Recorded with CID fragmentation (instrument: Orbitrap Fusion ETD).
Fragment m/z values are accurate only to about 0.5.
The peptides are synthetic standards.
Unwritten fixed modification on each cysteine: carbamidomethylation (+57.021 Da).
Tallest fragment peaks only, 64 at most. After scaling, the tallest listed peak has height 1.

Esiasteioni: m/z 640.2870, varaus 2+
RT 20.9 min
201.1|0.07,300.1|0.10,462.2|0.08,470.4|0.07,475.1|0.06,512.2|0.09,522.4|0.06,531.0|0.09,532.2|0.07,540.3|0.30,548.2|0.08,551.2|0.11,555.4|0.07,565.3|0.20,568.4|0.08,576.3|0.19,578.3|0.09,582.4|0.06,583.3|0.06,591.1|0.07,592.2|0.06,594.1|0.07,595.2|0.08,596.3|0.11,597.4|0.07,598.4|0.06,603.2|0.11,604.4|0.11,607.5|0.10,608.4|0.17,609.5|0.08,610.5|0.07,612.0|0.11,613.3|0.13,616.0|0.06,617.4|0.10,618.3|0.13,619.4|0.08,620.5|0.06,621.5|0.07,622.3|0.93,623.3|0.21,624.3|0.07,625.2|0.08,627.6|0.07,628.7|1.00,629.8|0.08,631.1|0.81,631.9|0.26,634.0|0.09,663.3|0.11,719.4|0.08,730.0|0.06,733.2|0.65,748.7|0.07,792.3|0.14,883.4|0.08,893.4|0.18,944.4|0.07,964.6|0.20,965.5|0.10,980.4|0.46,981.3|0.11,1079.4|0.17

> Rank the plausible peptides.
SLVSTEDEEDR
Posterior probability: 0.99

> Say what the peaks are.
548.2: y4 | 663.3: y5 | 792.3: y6 | 893.4: y7 | 980.4: y8 | 1079.4: y9 | 540.3: y9^2 | 201.1: b2 | 300.1: b3 | 617.4: b6 | 470.4: b5-H2O | 631.1: precursor-H2O^2 | 981.3: y8 iso1

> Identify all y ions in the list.
y4, y5, y6, y7, y8 and y9.